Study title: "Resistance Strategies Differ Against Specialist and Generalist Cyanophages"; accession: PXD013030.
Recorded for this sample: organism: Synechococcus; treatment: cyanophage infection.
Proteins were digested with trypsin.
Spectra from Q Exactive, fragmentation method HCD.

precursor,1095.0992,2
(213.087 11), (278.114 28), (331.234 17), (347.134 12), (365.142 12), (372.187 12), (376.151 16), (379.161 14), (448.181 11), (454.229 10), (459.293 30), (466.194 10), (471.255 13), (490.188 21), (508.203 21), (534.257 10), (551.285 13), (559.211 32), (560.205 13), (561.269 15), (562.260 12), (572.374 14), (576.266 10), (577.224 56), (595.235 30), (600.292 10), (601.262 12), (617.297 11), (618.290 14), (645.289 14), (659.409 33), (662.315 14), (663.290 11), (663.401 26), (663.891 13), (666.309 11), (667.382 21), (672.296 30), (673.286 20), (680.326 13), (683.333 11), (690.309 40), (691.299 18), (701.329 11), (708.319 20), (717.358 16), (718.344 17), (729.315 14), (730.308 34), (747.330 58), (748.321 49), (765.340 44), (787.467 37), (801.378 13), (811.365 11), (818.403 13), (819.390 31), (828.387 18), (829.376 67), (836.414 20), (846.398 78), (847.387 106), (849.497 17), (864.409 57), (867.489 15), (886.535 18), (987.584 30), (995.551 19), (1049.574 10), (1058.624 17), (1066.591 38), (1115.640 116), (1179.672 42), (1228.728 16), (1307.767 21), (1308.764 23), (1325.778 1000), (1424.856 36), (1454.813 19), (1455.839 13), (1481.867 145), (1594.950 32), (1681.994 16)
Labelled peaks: -
Ranked matches: no reliable match
Neutral mass: 2188.184 Da